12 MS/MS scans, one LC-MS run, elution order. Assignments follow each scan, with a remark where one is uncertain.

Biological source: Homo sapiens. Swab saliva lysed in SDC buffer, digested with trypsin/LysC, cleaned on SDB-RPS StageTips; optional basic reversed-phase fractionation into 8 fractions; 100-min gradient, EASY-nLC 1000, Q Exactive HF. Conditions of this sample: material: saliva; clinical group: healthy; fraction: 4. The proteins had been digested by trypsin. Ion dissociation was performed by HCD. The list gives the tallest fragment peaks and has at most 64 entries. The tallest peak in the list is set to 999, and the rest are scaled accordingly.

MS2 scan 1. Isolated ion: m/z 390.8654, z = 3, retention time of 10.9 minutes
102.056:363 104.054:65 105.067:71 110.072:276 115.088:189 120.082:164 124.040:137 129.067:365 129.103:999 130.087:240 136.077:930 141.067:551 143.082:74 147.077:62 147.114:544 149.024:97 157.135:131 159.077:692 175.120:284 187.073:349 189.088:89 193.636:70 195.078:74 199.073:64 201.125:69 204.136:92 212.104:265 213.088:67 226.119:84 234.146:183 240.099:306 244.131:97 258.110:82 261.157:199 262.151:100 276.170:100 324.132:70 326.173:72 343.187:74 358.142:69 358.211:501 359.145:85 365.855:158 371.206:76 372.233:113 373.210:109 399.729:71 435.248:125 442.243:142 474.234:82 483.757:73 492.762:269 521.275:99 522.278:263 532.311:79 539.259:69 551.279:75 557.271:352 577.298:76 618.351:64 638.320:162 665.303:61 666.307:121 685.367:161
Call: GEN[Deamidated]ALKDAHSK (confidence 99%)
Chemical formula: C48H79N15O19
Organism: Homo sapiens
Stretches of unproven order: G1-E2
Explained peaks: 129.103 is y1-H2O | 159.077 is a2 | 147.114 is y1 | 102.056 is imm. E | 557.271 is y5 | 187.073 is b2 | 110.072 is imm. H | 492.762 is y9^2 | 130.087 is y1-NH3 | 234.146 is y2 | 685.367 is y6 | 442.243 is y4 | 435.248 is y8^2 | 371.206 is y3 | 343.187 is y6^2 | 483.757 is y9-H2O^2 | 399.729 is y7^2 | 324.132 is int(DAH) | 539.259 is y5-H2O

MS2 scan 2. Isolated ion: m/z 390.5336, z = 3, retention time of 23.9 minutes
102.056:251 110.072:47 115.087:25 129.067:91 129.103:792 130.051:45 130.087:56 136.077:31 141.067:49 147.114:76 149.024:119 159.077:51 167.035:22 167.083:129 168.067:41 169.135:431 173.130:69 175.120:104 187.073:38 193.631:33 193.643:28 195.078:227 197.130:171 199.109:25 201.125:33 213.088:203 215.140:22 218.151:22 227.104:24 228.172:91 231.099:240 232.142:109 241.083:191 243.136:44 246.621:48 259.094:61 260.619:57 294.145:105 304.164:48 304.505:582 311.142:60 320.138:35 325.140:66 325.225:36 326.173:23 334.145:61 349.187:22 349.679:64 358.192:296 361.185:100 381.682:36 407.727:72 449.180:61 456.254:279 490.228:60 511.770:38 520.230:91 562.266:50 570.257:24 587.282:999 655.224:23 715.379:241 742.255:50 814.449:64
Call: Q[Deamidated]EPVKPEEGR (confidence 99%)
Chemical formula: C49H80N14O19
Organism: Homo sapiens
Stretches of unproven order: Q1-E2
Explained peaks: 587.282 is y5 | 304.505 is y8^3 | 169.135 is int(PV-CO) | 358.192 is y6^2 | 456.254 is y8^2 | 102.056 is a1 | 715.379 is y6 | 231.099 is a2 | 241.083 is b2-H2O | 197.130 is int(PV) | 232.142 is y2 | 294.145 is y5^2 | 175.120 is y1 | 361.185 is y3 | 228.172 is int(VK) | 407.727 is y7^2 | 349.679 is y6-NH3^2 | 814.449 is y7 | 259.094 is b2 | 490.228 is y4 | 159.077 is int(EG-CO) | 511.770 is y9-H2O^2 | 187.073 is int(EG) | 325.225 is int(PVK) | 199.109 is int(EP-CO) | 570.257 is y5-NH3 | 227.104 is int(EP) | 326.173 is int(EPV) | 349.187 is y6-H2O^2

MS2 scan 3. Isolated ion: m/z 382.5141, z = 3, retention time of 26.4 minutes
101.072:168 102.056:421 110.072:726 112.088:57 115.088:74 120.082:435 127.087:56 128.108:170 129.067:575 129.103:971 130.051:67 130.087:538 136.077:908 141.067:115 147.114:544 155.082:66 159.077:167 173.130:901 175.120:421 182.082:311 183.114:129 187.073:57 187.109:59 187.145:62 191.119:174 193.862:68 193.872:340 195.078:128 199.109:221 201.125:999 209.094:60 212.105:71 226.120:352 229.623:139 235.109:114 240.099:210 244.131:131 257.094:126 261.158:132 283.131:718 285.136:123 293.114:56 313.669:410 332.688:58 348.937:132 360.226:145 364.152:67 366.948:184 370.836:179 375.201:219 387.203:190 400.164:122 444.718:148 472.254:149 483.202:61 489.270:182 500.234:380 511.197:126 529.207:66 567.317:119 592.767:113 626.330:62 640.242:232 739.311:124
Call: QQ[Deamidated]DFHEVNK (confidence 75%); or Q[Deamidated]QDFHEVNK (confidence 20%)
The doubt is over which residue is modified.
Organism: Homo sapiens
Explained peaks, assuming the first: 129.103 is y1-H2O | 110.072 is imm. H | 147.114 is y1 | 130.087 is y1-NH3 | 120.082 is imm. F | 102.056 is imm. E | 313.669 is y5^2 | 500.234 is y8-H2O^2 | 640.242 is b5-NH3 | 240.099 is b2-H2O | 387.203 is y6^2 | 489.270 is y4 | 101.072 is a1 | 444.718 is y7^2 | 360.226 is y3 | 261.158 is y2 | 244.131 is y2-NH3 | 400.164 is int(DFH) | 529.207 is int(Q[Deamidated]DFH) | 626.330 is y5

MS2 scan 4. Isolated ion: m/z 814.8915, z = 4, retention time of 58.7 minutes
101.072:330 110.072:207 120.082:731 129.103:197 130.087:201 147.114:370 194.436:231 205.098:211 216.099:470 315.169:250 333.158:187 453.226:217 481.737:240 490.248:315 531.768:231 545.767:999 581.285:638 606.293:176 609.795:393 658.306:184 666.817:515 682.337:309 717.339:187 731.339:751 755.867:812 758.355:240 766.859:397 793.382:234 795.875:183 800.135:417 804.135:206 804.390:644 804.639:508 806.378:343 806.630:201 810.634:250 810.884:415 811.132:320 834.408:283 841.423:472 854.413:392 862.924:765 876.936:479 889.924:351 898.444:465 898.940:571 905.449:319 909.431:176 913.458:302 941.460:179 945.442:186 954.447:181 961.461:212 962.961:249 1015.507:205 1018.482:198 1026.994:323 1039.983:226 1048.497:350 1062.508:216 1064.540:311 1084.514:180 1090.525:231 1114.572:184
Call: FGQGVHHAAGQAGNEAGRFGQ[Deamidated]GAHHGLSEGWK (confidence 75%); or FGQGVHHAAGQAGNEAGR[Deamidated]FGQGAHHGLSEGWK (confidence 10%)
The doubt is over which residue is modified.
Organism: Homo sapiens
Explained peaks, assuming the first: 545.767 is b11^2 | 862.924 is y16^2 | 731.339 is b15^2 | 120.082 is imm. F | 581.285 is b12^2 | 898.940 is y17^2+i | 666.817 is b14^2 | 898.444 is y17^2 | 810.884 is prec-NH3^4+i | 766.859 is b16^2 | 609.795 is b13^2 | 854.413 is y16-NH3^2 | 147.114 is y1 | 889.924 is y17-NH3^2 | 1048.497 is y20^2 | 101.072 is imm. Q | 811.132 is prec-NH3^4+2i | 905.449 is b9 | 490.248 is int(RFGQ[Deamidated]) | 913.458 is y8 | 834.408 is b8 | 810.634 is prec-NH3^4 | 962.961 is y18^2 | 481.737 is b10^2 | 1090.525 is b11 | 1039.983 is b21^2 | 453.226 is b9^2 | 205.098 is b2 | 110.072 is imm. H | 130.087 is y1-NH3 | 129.103 is y1-H2O | 333.158 is b3 | 945.442 is b10-NH3 | 658.306 is b14-NH3^2 | 954.447 is y18-NH3^2 | 606.293 is y5

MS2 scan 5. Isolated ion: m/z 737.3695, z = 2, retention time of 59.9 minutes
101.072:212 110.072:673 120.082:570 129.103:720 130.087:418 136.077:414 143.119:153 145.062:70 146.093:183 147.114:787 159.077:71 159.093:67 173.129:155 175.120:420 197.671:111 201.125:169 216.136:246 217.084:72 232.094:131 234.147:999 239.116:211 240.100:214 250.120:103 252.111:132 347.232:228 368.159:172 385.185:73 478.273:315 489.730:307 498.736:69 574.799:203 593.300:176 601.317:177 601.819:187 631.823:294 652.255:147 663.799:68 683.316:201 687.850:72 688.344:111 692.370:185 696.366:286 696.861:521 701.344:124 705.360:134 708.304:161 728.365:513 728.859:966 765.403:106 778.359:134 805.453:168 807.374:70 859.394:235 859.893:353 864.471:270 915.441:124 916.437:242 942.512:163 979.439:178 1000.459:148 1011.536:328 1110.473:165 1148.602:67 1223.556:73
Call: QQQM[Oxidation]HIVDMLSK (confidence 99%)
Chemical formula: C61H104N18O20S2
Organism: Homo sapiens
Stretches of unproven order: none
Explained peaks: 234.147 is y2 | 728.859 is prec-NH3^2 | 147.114 is y1 | 129.103 is y1-H2O | 110.072 is imm. H | 728.365 is prec-H2O^2 | 130.087 is y1-NH3 | 478.273 is y4 | 489.730 is b8-H2O^2 | 216.136 is y2-H2O | 347.232 is y3 | 240.100 is b2-NH3 | 101.072 is a1 | 239.116 is b2-H2O | 692.370 is y6 | 979.439 is b8-NH3 | 593.300 is y5 | 368.159 is b3-NH3 | 201.125 is int(LS) | 805.453 is y7 | 1110.473 is b9-NH3 | 942.512 is y8 | 173.129 is int(LS-CO) | 652.255 is b5-NH3 | 385.185 is b3 | 1223.556 is b10-NH3 | 498.736 is b8^2

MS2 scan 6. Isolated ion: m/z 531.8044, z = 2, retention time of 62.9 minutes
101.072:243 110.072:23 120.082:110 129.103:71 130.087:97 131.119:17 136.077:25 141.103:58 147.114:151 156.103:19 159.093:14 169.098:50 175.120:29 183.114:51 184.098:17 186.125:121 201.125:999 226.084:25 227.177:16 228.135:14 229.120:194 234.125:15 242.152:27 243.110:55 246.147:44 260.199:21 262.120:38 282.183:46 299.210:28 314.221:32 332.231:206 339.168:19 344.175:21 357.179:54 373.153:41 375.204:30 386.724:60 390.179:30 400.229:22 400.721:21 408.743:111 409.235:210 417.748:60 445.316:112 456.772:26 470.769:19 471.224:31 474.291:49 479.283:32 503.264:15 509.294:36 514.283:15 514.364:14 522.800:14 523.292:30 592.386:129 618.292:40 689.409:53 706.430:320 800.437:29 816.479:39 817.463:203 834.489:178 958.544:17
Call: [Acetyl]-WKNFKGLK (confidence 90%)
Chemical formula: C52H79N13O11
Stretches of unproven order: W1-K2, K5-G6
Explained peaks: 706.430 is y6 | 147.114 is y1 | 592.386 is y5 | 445.316 is y4 | 120.082 is imm. F | 130.087 is y1-NH3 | 129.103 is y1-H2O | 689.409 is y6-NH3 | 299.210 is y3-H2O | 260.199 is y2 | 159.093 is imm. W

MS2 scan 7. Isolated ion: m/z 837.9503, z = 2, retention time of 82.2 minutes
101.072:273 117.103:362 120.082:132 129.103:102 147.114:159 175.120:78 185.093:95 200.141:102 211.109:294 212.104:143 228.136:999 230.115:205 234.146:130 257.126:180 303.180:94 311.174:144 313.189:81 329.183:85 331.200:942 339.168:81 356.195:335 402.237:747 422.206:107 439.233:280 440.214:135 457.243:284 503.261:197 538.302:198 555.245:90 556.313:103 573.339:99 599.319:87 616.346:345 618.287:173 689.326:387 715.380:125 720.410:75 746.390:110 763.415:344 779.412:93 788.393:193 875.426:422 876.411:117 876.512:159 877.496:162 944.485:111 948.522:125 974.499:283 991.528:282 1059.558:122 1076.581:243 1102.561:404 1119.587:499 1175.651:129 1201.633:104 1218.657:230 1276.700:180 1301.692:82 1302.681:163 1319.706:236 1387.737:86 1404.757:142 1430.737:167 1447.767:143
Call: VQQTVQDLFGR[Deamidated]APSK (confidence 99%)
Chemical formula: C73H119N21O24
Organism: Homo sapiens
Stretches of unproven order: V1-Q2, D7-L8, G10-R11
Explained peaks: 228.136 is b2 | 331.200 is y3 | 402.237 is y4 | 1119.587 is y10 | 1102.561 is y10-NH3 | 616.346 is y6 | 763.415 is y7 | 356.195 is b3 | 211.109 is b2-NH3 | 457.243 is b4 | 974.499 is y9-NH3 | 991.528 is y9 | 439.233 is b4-H2O | 101.072 is imm. Q | 1319.706 is y12 | 1218.657 is y11 | 230.115 is int(QT) | 538.302 is b5-H2O | 257.126 is int(QQ) | 1430.737 is y13-NH3 | 1302.681 is y12-NH3 | 147.114 is y1 | 311.174 is int(QTV-H2O) | 212.104 is int(QT-H2O) | 1447.767 is y13 | 440.214 is b4-NH3 | 120.082 is imm. F | 234.146 is y2 | 715.380 is y13-H2O^2 | 1059.558 is b9 | 746.390 is y7-NH3 | 1201.633 is y11-NH3 | 556.313 is b5 | 129.103 is y1-H2O | 200.141 is a2 | 185.093 is int(PS) | 779.412 is y14-H2O^2 | 599.319 is y6-NH3 | 329.183 is int(QTV) | 1301.692 is y12-H2O | 339.168 is b3-NH3 | 313.189 is y3-H2O

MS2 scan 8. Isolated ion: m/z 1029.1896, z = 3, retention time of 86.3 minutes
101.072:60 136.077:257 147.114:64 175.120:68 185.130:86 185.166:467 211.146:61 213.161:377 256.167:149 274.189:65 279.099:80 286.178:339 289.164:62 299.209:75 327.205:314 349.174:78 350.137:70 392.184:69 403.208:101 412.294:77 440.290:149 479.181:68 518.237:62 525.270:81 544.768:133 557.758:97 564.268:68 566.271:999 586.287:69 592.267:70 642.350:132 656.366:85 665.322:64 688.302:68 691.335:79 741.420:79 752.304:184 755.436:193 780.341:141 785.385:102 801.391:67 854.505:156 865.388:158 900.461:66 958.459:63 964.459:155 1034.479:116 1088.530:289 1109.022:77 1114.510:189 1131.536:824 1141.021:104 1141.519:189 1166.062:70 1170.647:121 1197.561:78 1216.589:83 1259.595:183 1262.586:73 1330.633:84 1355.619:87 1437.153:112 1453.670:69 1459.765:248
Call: LAAAISEVVSQTPASTTQAGAPPR[Deamidated]DTSQSDK (confidence 65%); or LAAAISEVVSQTPASTTQAGAPPRDTSQ[Deamidated]SDK (confidence 35%)
The doubt is over which residue is modified.
Organism: Homo sapiens
Explained peaks, assuming the first: 566.271 is y10^2 | 1131.536 is y10 | 286.178 is int(VVS) | 327.205 is b4 | 755.436 is b8 | 1114.510 is y10-NH3 | 1259.595 is y12 | 854.505 is b9 | 440.290 is b5 | 256.167 is b3 | 780.341 is y7 | 1170.647 is b12 | 1034.479 is y9 | 557.758 is y10-NH3^2 | 185.130 is b2 | 656.366 is b7 | 1330.633 is y13 | 349.174 is y3 | 412.294 is a5 | 299.209 is a4 | 1166.062 is y23^2 | 586.287 is int(PASTTQ) | 564.268 is y5 | 147.114 is y1 | 958.459 is y19^2 | 101.072 is imm. Q

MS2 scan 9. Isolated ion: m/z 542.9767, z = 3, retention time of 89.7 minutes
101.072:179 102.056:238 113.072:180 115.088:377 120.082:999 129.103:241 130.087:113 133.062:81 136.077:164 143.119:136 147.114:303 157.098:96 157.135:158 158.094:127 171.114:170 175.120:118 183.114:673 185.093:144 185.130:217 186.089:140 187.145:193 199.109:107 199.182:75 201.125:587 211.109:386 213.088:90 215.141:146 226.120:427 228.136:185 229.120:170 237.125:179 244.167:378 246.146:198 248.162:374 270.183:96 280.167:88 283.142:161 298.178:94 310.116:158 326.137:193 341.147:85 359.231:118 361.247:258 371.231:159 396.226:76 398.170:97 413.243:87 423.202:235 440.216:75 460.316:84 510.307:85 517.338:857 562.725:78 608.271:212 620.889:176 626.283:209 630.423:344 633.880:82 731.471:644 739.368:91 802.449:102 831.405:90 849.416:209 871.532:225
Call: EVDPQGLR[Deamidated]TIGVITK (confidence 99%)
Chemical formula: C71H123N19O24
Stretches of unproven order: E1-V2, D3-G6
Explained peaks: 517.338 is y5 | 731.471 is y7 | 201.125 is a2 | 211.109 is b2-H2O | 248.162 is y2 | 630.423 is y6 | 147.114 is y1 | 361.247 is y3 | 129.103 is y1-H2O | 102.056 is a1 | 871.532 is y8-NH3 | 608.271 is b6-H2O | 626.283 is b6 | 326.137 is b3-H2O | 101.072 is imm. Q | 229.120 is b2 | 283.142 is int(PQG) | 371.231 is int(TIGV) | 130.087 is y1-NH3 | 398.170 is int(DPQG) | 270.183 is int(IGV) | 739.368 is b7 | 341.147 is int(DPQ) | 460.316 is y4 | 633.880 is y12-NH3^2 | 396.226 is int(PQGL) | 440.216 is b8-NH3^2

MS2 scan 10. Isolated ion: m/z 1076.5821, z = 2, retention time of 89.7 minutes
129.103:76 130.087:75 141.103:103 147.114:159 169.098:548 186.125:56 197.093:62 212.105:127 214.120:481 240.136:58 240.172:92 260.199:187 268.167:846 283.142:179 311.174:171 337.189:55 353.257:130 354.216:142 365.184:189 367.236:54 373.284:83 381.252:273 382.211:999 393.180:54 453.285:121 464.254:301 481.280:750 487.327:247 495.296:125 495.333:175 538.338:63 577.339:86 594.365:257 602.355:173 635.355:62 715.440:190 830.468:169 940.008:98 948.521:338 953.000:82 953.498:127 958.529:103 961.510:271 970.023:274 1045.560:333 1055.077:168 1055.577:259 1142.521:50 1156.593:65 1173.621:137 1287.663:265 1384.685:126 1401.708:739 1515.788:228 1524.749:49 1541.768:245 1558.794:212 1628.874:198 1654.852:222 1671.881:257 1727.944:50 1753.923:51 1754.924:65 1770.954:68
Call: VNPAVIR[Deamidated]NNQSQDLDNLIK (confidence 99%)
Chemical formula: C91H154N28O32
Organism: Homo sapiens
Stretches of unproven order: V1-N2
Explained peaks: 382.211 is b4 | 268.167 is int(PAV) | 481.280 is b5 | 1401.708 is y12 | 169.098 is int(PA) | 214.120 is b2 | 1045.560 is y9 | 464.254 is b5-NH3 | 970.023 is y17^2 | 381.252 is int(PAVI) | 1287.663 is y11 | 1671.881 is y14 | 594.365 is b6 | 487.327 is y4 | 1541.768 is y13-NH3 | 1654.852 is y14-NH3 | 1558.794 is y13 | 715.440 is y6 | 365.184 is b4-NH3 | 260.199 is y2 | 283.142 is int(NPA) | 602.355 is y5 | 311.174 is b3 | 830.468 is y7 | 147.114 is y1 | 354.216 is a4 | 1173.621 is y10 | 212.105 is int(NP) | 1384.685 is y12-NH3 | 453.285 is a5 | 141.103 is int(PA-CO) | 958.529 is y8 | 577.339 is b6-NH3 | 373.284 is y3 | 129.103 is y1-H2O | 130.087 is y1-NH3 | 1770.954 is y15 | 1754.924 is y15-NH3+i | 1156.593 is y10-NH3 | 538.338 is int(PAVIR[Deamidated]) | 197.093 is b2-NH3 | 186.125 is a2 | 1753.923 is y15-NH3

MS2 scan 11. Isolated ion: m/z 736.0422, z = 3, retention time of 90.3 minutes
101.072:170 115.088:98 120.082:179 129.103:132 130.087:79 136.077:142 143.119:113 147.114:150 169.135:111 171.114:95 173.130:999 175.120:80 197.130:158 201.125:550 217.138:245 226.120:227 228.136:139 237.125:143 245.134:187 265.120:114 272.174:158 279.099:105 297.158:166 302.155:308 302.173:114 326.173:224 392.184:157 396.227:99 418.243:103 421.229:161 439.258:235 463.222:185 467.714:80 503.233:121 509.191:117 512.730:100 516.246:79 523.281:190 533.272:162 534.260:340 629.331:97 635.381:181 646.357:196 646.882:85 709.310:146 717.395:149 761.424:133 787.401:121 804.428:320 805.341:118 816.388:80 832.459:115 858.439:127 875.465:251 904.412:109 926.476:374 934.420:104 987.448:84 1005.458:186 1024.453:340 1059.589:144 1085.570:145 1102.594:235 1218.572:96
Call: TVTYEDPQAVGGLASALDNR[Deamidated]K (confidence 80%); or TVTYEDPQAVGGLASALDN[Deamidated]RK (confidence 20%)
The doubt is over which residue is modified.
Organism: Homo sapiens
Explained peaks, assuming the first: 173.130 is a2 | 201.125 is b2 | 804.428 is y7 | 875.465 is y8 | 1102.594 is y11 | 226.120 is int(PQ) | 646.357 is y5 | 1005.458 is b9 | 101.072 is imm. Q | 297.158 is int(PQA) | 533.272 is y4 | 147.114 is y1 | 717.395 is y6 | 709.310 is b6 | 1085.570 is y11-NH3 | 237.125 is int(TY-CO) | 136.077 is imm. Y | 228.136 is int(AVG) | 129.103 is y1-H2O | 858.439 is y8-NH3 | 787.401 is y7-NH3 | 509.191 is int(TYED) | 265.120 is int(TY) | 302.173 is b3 | 143.119 is int(AV-CO) | 934.420 is b8 | 418.243 is y3 | 396.227 is int(PQAV) | 629.331 is y5-NH3 | 1218.572 is b12 | 171.114 is int(AV) | 987.448 is b9-H2O | 516.246 is y4-NH3 | 130.087 is y1-NH3

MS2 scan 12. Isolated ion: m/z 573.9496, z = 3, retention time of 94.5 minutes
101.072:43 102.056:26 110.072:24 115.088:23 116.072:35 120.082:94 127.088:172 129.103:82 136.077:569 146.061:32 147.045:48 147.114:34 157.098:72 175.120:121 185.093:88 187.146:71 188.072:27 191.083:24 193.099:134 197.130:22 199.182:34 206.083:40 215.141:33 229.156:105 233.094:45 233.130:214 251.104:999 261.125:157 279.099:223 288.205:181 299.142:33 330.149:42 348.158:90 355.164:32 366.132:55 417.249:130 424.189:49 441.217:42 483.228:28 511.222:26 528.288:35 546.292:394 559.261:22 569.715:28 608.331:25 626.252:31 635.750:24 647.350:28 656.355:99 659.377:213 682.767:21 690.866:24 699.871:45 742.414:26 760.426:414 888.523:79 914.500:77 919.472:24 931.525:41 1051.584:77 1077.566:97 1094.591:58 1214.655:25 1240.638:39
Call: [Carbamyl]-DYSPYYKTIEELR (confidence 75%); or DYSPYYK[Carbamyl]TIEELR (confidence 25%)
The doubt is over which residue is modified.
Organism: Homo sapiens
Explained peaks, assuming the first: 136.077 is imm. Y | 760.426 is y6 | 546.292 is y4 | 659.377 is y5 | 288.205 is y2 | 417.249 is y3 | 175.120 is y1 | 656.355 is y10^2 | 348.158 is int(YSP) | 888.523 is y7 | 1051.584 is y8 | 424.189 is int(PYY) | 699.871 is y11^2 | 330.149 is int(YSP-H2O) | 647.350 is y10-H2O^2 | 511.222 is int(YSPY) | 102.056 is imm. E | 742.414 is y6-H2O | 1214.655 is y9 | 690.866 is y11-H2O^2